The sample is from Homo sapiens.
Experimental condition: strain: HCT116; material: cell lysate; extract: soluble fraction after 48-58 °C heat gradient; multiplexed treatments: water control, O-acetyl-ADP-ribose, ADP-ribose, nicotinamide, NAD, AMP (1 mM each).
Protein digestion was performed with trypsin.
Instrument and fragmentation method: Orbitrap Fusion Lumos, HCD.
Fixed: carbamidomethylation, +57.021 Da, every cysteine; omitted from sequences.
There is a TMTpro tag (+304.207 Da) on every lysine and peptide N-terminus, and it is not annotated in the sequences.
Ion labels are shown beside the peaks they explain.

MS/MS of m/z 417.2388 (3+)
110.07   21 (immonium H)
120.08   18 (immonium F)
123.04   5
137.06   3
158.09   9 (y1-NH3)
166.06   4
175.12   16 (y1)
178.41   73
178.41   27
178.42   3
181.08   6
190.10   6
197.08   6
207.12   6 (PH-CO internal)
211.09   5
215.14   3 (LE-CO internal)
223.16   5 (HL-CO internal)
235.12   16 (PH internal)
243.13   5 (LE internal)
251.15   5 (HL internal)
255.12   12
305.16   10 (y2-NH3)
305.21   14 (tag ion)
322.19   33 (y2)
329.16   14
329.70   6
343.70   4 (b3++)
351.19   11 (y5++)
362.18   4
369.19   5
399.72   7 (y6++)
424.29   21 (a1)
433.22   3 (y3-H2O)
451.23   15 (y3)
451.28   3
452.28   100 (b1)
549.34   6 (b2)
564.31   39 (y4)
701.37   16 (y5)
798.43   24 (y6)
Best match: FPHLEFR (prob. 0.99)
Precursor mass error: +0.5 ppm; Explained intensity: 69%; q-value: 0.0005; Observed mass: 1248.695 Da; Order taken from the database: none